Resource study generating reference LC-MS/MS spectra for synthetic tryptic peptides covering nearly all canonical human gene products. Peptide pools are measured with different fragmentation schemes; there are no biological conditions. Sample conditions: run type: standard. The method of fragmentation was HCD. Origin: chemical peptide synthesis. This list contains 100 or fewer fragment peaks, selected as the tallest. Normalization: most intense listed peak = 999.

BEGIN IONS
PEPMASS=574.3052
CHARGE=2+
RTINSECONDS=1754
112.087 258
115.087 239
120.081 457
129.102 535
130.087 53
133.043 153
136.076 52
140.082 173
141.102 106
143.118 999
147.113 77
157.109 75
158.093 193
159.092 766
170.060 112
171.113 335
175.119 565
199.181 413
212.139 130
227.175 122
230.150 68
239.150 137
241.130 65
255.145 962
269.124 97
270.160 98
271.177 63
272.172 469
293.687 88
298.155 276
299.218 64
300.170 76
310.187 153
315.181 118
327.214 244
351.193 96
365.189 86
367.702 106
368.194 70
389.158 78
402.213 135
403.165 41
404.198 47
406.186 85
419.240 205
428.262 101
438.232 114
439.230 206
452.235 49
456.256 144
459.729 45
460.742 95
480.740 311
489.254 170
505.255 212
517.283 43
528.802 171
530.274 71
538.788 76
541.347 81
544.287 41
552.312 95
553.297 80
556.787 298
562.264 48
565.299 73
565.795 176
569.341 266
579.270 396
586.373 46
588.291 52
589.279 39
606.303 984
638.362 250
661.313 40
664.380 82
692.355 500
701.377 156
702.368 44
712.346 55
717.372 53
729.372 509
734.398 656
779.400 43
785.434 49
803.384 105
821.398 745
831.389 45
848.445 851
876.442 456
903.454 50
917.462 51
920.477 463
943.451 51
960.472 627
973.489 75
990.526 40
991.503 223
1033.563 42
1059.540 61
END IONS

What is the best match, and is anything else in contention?
AVRELC[Carbamidomethyl]FPR
How sure: 0.99

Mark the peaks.
immonium R-17 = 112.087; immonium F = 120.081; immonium C(cam) = 133.043; a2 = 143.118; y1-18 = 157.109; y1-17 = 158.093; b2 = 171.113; y1 = 175.119; y2-17 = 255.145; y2 = 272.172; a3 = 299.218; b3-17 = 310.187; b3 = 327.214; b6^2 = 365.189; y3-17 = 402.213; internal ELC[Carbamidomethyl] = 403.165; y3 = 419.240; a4 = 428.262; b4-17 = 439.230; b4 = 456.256; y7-17^2 = 480.740; y7^2 = 489.254; y8-17^2 = 530.274; y8^2 = 538.788; a5 = 541.347; b5-17 = 552.312; parent-18^2 = 565.299; parent-17^2 = 565.795; b5 = 569.341; y4 = 579.270; y5 = 692.355; a6 = 701.377; b6-17 = 712.346; b6 = 729.372; y6-18 = 803.384; y6 = 821.398; a7 = 848.445; b7 = 876.442; y7-17 = 960.472; b8 = 973.489; y8-17 = 1059.540

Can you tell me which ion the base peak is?
Assignment for m/z 143.118: a2, i.e. the first 2 residues (AV), charge 1+, minus CO.

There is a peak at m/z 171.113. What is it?
Peak m/z 171.113 -> b2: the first 2 residues (AV), charge 1+.